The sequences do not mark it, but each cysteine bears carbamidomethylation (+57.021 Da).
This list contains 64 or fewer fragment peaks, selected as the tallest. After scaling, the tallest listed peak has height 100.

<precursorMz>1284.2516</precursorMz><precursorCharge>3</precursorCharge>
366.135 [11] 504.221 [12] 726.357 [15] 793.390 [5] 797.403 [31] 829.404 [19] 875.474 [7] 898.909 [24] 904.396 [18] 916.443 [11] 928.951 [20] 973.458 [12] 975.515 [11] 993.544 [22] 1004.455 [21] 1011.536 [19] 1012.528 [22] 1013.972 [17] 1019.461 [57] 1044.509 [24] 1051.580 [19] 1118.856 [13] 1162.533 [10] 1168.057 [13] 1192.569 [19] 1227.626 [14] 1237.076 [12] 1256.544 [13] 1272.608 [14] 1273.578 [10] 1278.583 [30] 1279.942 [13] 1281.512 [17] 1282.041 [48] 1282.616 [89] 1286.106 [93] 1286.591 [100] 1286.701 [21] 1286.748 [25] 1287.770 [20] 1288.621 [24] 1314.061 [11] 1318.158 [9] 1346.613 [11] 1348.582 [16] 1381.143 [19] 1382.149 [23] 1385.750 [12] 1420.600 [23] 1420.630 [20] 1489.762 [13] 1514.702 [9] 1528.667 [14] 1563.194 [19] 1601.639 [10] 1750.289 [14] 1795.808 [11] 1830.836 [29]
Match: APESVEIATLGSADQADMGSIGTSQEGSSTGSPVQDENK, probability 60%
Labelled peaks: y(7) 829.404 | y(8) 916.443 | y(9) 973.458 | y(18)²⁺ 904.396 | y(20)²⁺ 1004.455 | y(27)²⁺ 1348.582 | y(29)²⁺ 1420.600 | y(32)²⁺ 1563.194 | b(8) 797.403 | b(10) 1011.536 | parent-NH3³⁺ 1278.583

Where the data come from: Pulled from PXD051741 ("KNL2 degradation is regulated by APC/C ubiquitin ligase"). Taxon: Arabidopsis thaliana. Conditions of this sample: extract: IgG bead affinity purification, in-gel tryptic digest. The protease used was trypsin. Tandem mass spectra were obtained on maXis.